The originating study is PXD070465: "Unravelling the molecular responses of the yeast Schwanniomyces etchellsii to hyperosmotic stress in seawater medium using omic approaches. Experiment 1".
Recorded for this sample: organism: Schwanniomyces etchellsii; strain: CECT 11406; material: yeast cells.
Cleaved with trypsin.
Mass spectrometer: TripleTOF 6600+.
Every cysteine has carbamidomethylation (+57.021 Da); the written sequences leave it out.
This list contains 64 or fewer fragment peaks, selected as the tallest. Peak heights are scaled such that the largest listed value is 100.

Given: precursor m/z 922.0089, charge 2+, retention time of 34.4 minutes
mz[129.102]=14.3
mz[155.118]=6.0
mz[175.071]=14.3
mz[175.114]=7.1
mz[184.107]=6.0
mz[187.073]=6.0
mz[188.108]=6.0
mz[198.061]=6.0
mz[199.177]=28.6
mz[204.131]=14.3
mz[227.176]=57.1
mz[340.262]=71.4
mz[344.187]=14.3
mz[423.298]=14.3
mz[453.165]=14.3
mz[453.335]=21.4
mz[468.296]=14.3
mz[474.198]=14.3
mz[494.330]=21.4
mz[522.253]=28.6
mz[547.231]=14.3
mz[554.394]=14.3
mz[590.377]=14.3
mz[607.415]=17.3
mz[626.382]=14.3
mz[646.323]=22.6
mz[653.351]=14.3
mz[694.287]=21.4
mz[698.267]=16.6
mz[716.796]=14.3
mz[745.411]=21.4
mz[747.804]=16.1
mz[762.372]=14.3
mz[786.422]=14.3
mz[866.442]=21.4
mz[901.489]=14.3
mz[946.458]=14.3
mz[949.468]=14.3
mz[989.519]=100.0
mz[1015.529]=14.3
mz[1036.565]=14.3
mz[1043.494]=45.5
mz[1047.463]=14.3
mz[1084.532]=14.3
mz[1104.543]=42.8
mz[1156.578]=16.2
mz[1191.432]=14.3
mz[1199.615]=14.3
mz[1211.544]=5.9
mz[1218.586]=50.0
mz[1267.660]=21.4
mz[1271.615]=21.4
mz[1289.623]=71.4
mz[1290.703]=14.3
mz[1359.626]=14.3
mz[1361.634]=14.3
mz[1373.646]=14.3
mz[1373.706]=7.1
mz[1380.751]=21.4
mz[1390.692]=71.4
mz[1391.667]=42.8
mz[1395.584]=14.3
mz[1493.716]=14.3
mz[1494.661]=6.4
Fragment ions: y9 989.519; b3 340.262; y12 1289.623; y13 1390.692; b2 227.176; y11 1218.586; y10 1104.543; a2 199.177; y6 646.323; b4 453.335; y7 745.411; y12-18 1271.615; b6-18 607.415; y1-18 129.102; y2 204.131; internal NDPF 474.198; b5 554.394; y13-17 1373.646
Possible identities:
1. IIILTANDPFVNAAWGK, 0.99
Cleavages seen: 10 of 16 | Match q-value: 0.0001 | Observed mass: 1842.003 Da